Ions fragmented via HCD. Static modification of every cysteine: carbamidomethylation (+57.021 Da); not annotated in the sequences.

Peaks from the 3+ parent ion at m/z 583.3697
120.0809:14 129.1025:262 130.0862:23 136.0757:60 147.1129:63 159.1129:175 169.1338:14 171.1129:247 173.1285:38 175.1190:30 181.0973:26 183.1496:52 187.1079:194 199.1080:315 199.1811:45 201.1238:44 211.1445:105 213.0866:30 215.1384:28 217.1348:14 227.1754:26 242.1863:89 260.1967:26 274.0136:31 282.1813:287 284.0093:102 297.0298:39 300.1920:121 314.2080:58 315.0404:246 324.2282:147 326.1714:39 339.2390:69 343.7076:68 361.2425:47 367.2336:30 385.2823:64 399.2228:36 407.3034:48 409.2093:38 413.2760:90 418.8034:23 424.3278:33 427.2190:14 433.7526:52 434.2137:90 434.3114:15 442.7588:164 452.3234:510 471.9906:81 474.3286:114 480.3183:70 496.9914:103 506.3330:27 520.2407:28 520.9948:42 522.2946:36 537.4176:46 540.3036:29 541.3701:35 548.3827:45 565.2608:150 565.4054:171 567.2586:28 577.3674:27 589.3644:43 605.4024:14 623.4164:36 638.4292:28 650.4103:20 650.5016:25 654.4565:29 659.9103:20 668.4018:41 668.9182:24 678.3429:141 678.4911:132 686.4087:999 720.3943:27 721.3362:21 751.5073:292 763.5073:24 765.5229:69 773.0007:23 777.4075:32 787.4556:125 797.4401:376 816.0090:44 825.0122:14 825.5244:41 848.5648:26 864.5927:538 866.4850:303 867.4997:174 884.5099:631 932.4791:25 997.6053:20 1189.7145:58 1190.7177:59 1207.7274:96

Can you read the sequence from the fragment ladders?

For the precursor at m/z 583.3697 in charge state 3+, the neutral mass is 1747.087 Da.

y ions, from the C-terminus, starting at water plus a proton (19.018):
y1 147.1129: +128.0951 = K
y2 260.1967: +113.0838 = L/I
y3 361.2425: +101.0458 = T
y4 474.3286: +113.0861 = L/I
y6 686.4087: +212.0801 = tentatively D + P, order unknown
y7 787.4556: +101.0469 = T
y8 884.5099: +97.0543 = P
y(n) 1207.7274: +323.2175 = a gap that this step does not resolve
Delta mass, final y ion to intact peptide (MH+): 540.37 = a gap that this step does not resolve

The b ladder begins at 1.007 (a proton) and is read from the N-terminus:
b2 187.1079: +186.1006 = tentatively S + V, order unknown
b3 300.1920: +113.0841 = L/I
b4 413.2760: +113.0840 = L/I
b5 541.3701: +128.0941 = K
b6 638.4292: +97.0591 = P
b7 751.5073: +113.0781 = L/I
b8 864.5927: +113.0854 = L/I

Result: <gap 186.1006>LLKPLLPT<gap 212.0801>LTLK, incomplete where a mass is shown. Read L as L or I.

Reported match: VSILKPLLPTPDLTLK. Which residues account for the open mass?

VS weighs 186.100, for the gap of 186.1006.
PD weighs 212.080, for the gap of 212.0801.
Calculated mass 1747.086 Da; observed 1747.087 Da.

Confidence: 99%
Peak labels:
mz,ion
686.4087,y6+
884.5099,y8+
864.5927,b8+
452.3234,internal ILKP
199.1080,internal PT
751.5073,b7+
282.1813,b3-H2O+
129.1025,y1-H2O+
171.1129,internal PT-CO
187.1079,b2+
159.1129,a2+
442.7588,y8++
324.2282,internal PLL
787.4556,y7+
300.1920,b3+
474.3286,y4+
211.1445,internal PL
1207.7274,y11+
413.2760,b4+
242.1863,y2-H2O+
339.2390,internal LKP
343.7076,y6++
385.2823,a4+
147.1129,y1+
1190.7177,y11-H2O+ isotope
1189.7145,y11-H2O+
314.2080,internal SIL
433.7526,y8-H2O++
183.1496,internal PL-CO
361.2425,y3+
199.1811,internal IL-CO
816.0090,y15-H2O++
201.1238,internal SI
668.4018,y6-H2O+
326.1714,internal PDL
173.1285,internal SI-CO
541.3701,b5+
213.0866,internal PD
540.3036,internal PDLTL
638.4292,b6+
215.1384,internal LT
577.3674,precursor-H2O+++
227.1754,internal IL
181.0973,internal PT-H2O
260.1967,y2+
130.0862,y1-NH3+
427.2190,internal TPDL
825.0122,y15++